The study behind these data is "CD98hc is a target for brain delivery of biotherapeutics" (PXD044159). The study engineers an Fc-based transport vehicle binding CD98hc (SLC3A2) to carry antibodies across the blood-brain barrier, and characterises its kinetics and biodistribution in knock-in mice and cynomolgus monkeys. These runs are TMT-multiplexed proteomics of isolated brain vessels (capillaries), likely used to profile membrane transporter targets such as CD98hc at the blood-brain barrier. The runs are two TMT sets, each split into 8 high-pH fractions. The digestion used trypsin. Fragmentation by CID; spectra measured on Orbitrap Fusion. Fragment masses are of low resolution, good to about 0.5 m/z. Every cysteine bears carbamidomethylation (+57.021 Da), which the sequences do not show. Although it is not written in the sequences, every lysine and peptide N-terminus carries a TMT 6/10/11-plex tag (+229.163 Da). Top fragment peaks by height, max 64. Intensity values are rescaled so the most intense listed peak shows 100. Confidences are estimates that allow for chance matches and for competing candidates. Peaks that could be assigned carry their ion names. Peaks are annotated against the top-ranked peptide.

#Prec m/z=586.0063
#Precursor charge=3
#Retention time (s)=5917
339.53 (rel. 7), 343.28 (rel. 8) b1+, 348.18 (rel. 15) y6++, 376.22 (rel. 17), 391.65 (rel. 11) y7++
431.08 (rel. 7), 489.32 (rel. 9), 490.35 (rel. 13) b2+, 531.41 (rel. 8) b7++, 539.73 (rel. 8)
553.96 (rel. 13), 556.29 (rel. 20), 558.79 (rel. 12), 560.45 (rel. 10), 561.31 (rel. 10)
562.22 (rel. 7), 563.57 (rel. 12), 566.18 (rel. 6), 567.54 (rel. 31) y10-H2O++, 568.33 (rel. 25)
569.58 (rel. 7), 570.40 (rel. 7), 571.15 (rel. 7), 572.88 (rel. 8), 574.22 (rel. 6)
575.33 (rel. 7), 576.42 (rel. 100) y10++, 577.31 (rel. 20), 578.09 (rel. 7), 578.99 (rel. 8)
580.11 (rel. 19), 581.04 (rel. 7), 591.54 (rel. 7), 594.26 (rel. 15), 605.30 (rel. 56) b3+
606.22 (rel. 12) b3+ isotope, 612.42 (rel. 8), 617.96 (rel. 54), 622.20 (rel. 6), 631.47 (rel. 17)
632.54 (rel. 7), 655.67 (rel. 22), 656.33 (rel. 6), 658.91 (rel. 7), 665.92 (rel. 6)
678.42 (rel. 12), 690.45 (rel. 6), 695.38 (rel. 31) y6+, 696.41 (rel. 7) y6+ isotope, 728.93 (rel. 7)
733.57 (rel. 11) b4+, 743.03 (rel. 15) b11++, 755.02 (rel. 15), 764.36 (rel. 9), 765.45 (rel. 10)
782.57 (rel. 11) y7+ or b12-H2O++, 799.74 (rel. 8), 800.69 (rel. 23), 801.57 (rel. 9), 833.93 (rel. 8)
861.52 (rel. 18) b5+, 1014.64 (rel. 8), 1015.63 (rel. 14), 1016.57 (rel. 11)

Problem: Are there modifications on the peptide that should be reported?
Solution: No, there is none to report.

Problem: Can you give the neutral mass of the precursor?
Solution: 1754.997 Da, which is the difference m/z − 1.00728 multiplied by 3.

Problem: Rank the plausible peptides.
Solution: LFDQQLSPGLRPR
Confidence: 99%
Close rivals: none close

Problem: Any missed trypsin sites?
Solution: No site was missed.